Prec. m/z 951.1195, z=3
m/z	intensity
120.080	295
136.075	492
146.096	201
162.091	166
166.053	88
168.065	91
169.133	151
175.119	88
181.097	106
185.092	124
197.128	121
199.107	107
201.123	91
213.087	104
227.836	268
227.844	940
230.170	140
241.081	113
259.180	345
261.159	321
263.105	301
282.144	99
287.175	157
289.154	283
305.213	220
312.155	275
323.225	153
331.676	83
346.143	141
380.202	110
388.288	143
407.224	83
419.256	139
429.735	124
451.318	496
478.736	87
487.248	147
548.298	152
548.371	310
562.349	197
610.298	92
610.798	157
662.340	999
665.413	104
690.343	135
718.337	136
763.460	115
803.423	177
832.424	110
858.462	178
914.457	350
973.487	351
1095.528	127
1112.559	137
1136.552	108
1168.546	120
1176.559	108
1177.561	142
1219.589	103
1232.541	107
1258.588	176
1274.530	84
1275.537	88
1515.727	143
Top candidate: (+304.21)-NENPVDYTVQIPPSTTYAIT(+79.97)PM(+15.99), 0.80; alternatively something unlisted, 0.20
Labelled peaks: 136.075 immonium Y, 166.053 y1, 199.107 y2-CH4SO, 263.105 y2, 282.144 internal-PPS, 305.213 cleaved tag, 312.155 internal-PVD, 346.143 y3-H3PO4, 419.256 b1, 548.298 b2, 662.340 b3, 858.462 b5, 973.487 b6, 1136.552 b7, 1176.559 y11-H3PO4, 1177.561 y11-H3PO4 isotope, 1219.589 b8-H2O, 1274.530 y11, 1275.537 y11 isotope

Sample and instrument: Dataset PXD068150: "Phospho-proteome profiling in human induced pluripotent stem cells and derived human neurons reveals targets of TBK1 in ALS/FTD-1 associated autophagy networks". Sample from Homo sapiens. Sample conditions: method: TMTpro 18-plex, Orbitrap HCD MS2. Protease for the digest: trypsin. Tandem mass spectra were obtained by HCD.